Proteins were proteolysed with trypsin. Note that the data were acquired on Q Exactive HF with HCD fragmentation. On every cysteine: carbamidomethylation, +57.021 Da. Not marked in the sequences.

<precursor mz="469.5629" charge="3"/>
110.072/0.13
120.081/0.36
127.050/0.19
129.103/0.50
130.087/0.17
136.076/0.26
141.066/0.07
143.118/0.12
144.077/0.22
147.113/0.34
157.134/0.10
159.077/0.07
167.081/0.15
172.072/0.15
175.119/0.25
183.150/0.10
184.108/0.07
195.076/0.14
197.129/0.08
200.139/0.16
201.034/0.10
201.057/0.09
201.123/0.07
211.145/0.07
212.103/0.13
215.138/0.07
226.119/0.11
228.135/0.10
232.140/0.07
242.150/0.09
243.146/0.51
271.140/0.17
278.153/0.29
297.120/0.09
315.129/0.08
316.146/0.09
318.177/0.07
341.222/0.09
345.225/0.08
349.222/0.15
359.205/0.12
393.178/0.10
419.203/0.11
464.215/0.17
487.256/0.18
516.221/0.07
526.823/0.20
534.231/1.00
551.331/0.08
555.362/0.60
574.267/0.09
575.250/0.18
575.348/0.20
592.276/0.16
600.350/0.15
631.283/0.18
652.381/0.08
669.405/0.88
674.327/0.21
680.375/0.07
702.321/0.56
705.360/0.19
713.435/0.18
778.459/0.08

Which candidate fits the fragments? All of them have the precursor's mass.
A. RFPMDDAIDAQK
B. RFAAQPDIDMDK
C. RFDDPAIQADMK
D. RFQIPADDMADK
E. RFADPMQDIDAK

Selected: C, RFDDPAIQADMK.

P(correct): 99%
Peak annotations: 534.231 [b4]; 702.321 [b6]; 129.103 [y1-H2O]; 120.081 [Imm-F]; 147.113 [y1]; 278.153 [y2]; 144.077 [b2-NH3++]; 674.327 [a6]; 705.360 [y6]; 575.250 [y5-NH3]; 631.283 [b5]; 130.087 [y1-NH3]; 464.215 [y4]; 592.276 [y5]; 419.203 [b3]; 393.178 [y3]; 574.267 [y5-H2O]; 316.146 [b5++]; 315.129 [internal QAD]; 516.221 [b4-H2O]